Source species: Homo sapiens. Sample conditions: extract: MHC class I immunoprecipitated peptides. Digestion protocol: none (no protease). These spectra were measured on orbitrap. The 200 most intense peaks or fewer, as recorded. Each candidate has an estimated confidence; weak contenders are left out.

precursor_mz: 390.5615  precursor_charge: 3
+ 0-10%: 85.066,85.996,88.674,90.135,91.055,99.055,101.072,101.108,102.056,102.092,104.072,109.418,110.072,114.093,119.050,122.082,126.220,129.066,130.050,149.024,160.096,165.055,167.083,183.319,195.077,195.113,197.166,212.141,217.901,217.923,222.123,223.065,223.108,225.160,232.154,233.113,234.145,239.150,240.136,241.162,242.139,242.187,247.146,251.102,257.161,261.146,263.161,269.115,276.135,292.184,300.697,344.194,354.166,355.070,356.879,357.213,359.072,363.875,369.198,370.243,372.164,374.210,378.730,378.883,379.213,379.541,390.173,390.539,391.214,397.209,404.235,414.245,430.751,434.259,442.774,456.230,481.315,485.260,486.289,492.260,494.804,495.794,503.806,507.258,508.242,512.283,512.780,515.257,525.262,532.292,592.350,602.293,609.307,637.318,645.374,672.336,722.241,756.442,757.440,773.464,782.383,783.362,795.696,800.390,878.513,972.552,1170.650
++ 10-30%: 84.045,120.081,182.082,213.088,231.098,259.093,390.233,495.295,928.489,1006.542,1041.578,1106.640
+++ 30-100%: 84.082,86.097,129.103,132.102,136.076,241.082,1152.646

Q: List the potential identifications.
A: KLKQFQKSY
Estimated confidence: high

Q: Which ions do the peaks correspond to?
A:
ion	m/z
Imm-Q-NH3	84.05
Imm-K-NH3	84.08
Imm-L/I	86.10
Imm-Q	101.07
a1	101.11
Imm-F	120.08
Imm-Y	136.08
y1	182.08
b2-NH3	225.16
b4-NH3²⁺	241.16
b2	242.19
y2-H2O	251.10
y2	269.12
internal QKS	344.19
internal LKQ	370.24
b6-NH3²⁺	378.73
y3	397.21
b7-NH3²⁺	442.77
y7-NH3²⁺	456.23
b4-NH3	481.32
b8-NH3²⁺	486.29
b8²⁺	494.80
y4-H2O	507.26
y4-NH3	508.24
y8-H2O²⁺	512.28
y8-NH3²⁺	512.78
y4	525.26
internal KQFQ	532.29
y5	672.34
b6-NH3	756.44
b6-NH3 isotope	757.44
b6	773.46
y6-H2O	782.38
y6-NH3	783.36
y6	800.39
y7	928.49
y8	1041.58

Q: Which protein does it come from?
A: DEP domain-containing protein 1B (DEPDC1B, Q8WUY9), residues 473 to 481.